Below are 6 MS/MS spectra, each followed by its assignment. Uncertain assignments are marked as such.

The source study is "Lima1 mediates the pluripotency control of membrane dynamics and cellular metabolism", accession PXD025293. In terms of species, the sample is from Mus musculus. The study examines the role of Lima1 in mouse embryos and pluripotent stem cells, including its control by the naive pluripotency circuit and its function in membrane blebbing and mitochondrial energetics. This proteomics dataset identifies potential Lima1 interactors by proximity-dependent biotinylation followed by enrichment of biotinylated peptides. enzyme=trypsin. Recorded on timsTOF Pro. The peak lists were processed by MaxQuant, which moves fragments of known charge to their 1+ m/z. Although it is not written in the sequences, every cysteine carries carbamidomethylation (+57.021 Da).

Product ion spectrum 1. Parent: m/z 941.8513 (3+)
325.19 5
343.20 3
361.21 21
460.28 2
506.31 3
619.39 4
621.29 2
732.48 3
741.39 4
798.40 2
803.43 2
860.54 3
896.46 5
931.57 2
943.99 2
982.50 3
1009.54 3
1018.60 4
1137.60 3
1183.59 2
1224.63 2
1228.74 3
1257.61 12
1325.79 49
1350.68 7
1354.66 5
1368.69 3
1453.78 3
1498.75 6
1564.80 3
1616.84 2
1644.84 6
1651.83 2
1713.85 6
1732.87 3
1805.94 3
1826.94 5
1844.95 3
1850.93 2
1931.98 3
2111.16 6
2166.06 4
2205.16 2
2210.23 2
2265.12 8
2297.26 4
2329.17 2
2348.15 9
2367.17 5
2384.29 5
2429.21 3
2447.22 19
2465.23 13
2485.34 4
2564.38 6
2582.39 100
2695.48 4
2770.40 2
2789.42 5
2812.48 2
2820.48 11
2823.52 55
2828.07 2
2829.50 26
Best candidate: AGIPTSSVFALHSTEPPISAQLLAFLR, very high
Theoretical neutral mass: 2822.5331 Da; Precursor mass error: -0.4 ppm; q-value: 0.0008
Peak assignments:
m/z 506.31: y4
m/z 619.39: y5
m/z 732.48: y6
m/z 860.54: y7
m/z 931.57: y8
m/z 1018.60: y9
m/z 1228.74: y11
m/z 1325.79: y12
m/z 2111.16: y19
m/z 2210.23: y20
m/z 2297.26: y21
m/z 2384.29: y22
m/z 2485.34: y23
m/z 2582.39: y24
m/z 2695.48: y25
m/z 1498.75: b15
m/z 798.40: b16++
m/z 1805.94: b18
m/z 982.50: b20++
m/z 2205.16: b22
m/z 2564.38: y24-H2O
m/z 2823.52: p

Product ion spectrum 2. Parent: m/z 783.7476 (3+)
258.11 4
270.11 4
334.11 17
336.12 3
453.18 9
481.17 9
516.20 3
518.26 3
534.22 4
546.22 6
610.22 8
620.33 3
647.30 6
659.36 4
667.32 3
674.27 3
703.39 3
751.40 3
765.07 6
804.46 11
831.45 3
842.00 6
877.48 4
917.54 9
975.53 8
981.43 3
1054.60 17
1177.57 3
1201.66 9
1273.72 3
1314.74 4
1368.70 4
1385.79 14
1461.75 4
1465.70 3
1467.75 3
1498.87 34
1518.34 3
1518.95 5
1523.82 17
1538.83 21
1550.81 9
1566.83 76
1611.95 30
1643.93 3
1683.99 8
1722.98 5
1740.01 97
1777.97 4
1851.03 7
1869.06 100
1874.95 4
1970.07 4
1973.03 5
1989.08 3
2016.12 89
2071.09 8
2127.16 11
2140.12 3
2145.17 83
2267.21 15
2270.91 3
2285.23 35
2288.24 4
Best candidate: GM[+15.9949]EFEGAIIALFHLLATRTDK, very high
Theoretical neutral mass: 2348.2199 Da; Precursor mass error: +0.5 ppm; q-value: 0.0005
Peak assignments:
m/z 620.33: y5
m/z 804.46: y7
m/z 917.54: y8
m/z 1054.60: y9
m/z 1201.66: y10
m/z 1314.74: y11
m/z 1385.79: y12
m/z 1498.87: y13
m/z 1611.95: y14
m/z 842.00: y15++
m/z 1740.01: y16
m/z 1869.06: y17
m/z 2016.12: y18
m/z 2145.17: y19
m/z 334.11: b3
m/z 481.17: b4
m/z 610.22: b5
m/z 1722.98: y16-NH3
m/z 1851.03: y17-H2O
m/z 2127.16: y19-H2O
m/z 270.11: b3-CH4SO
m/z 546.22: b5-CH4SO
m/z 674.27: b7-CH4SO
m/z 453.18: a4
m/z 258.11: int(EGA)

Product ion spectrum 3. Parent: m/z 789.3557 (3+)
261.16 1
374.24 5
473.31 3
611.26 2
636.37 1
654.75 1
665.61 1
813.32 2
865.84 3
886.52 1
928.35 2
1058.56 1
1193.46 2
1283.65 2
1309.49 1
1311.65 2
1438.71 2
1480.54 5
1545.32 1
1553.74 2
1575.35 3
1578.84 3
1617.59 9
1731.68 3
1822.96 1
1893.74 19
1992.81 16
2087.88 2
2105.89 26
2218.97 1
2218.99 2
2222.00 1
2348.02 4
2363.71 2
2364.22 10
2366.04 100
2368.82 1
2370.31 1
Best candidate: FLLVYLHGDDHQDSDEFCR, very high
Theoretical neutral mass: 2365.0433 Da; Precursor mass error: +0.8 ppm; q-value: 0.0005
Peak assignments:
m/z 611.26: y4
m/z 813.32: y6
m/z 928.35: y7
m/z 1193.46: y9
m/z 654.75: y10++
m/z 1480.54: y12
m/z 1617.59: y13
m/z 865.84: y14++
m/z 1893.74: y15
m/z 1992.81: y16
m/z 2105.89: y17
m/z 2218.99: y18
m/z 261.16: b2
m/z 374.24: b3
m/z 473.31: b4
m/z 636.37: b5
m/z 886.52: b7
m/z 1058.56: b9
m/z 1438.71: b12
m/z 1553.74: b13
m/z 2087.88: y17-H2O
m/z 2366.04: p

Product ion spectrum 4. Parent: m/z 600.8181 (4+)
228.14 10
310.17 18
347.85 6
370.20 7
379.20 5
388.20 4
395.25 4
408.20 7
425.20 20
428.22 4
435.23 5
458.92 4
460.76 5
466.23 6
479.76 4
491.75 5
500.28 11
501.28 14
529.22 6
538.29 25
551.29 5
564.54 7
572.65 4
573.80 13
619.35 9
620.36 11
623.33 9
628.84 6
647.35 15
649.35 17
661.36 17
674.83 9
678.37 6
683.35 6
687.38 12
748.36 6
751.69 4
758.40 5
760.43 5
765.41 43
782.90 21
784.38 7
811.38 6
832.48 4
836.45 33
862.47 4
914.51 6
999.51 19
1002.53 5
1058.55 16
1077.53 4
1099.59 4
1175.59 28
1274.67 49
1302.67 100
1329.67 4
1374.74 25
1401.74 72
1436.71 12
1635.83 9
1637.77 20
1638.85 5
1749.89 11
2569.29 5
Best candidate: KPPAHVFHSGPFVYANILDYK, very high
Theoretical neutral mass: 2399.2426 Da; Precursor mass error: +0.3 ppm; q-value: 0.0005
Peak assignments:
m/z 310.17: y2
m/z 425.20: y3
m/z 538.29: y4
m/z 765.41: y6
m/z 836.45: y7
m/z 999.51: y8
m/z 623.33: y10++
m/z 1058.55: b10
m/z 1302.67: b12
m/z 1401.74: b13
m/z 782.90: b14++
m/z 1635.83: b15
m/z 1749.89: b16
m/z 1274.67: a12

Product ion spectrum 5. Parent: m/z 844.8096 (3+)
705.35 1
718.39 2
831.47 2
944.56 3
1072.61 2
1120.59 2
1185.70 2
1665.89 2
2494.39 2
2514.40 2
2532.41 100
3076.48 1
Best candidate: [+42.0106]-STFRLALIQLQVSSIKSDNLTR, high
Theoretical neutral mass: 2531.4071 Da; Precursor mass error: -0.1 ppm; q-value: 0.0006
Peak assignments:
m/z 705.35: y6
m/z 1120.59: y10
m/z 718.39: b6
m/z 831.47: b7
m/z 944.56: b8
m/z 1072.61: b9
m/z 1185.70: b10
m/z 2532.41: p

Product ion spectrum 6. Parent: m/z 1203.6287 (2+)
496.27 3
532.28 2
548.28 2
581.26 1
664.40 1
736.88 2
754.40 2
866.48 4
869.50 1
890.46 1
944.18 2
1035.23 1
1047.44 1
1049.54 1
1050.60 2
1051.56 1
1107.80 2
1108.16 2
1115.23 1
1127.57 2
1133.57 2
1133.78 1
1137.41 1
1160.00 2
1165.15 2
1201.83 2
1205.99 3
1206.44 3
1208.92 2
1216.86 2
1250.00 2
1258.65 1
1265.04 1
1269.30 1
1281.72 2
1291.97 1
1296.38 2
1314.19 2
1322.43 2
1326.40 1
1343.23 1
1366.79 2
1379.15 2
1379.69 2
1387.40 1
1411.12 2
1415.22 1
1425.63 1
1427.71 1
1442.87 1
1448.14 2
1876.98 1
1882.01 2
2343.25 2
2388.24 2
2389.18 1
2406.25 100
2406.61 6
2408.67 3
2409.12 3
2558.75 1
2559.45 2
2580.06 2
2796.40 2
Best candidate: M[+15.9949]IHELLLALSGYPGSIFTWNK, low
Peak assignments:
m/z 548.28: y4
m/z 1049.54: y9
m/z 866.48: b7
m/z 1050.60: b9
m/z 2406.25: p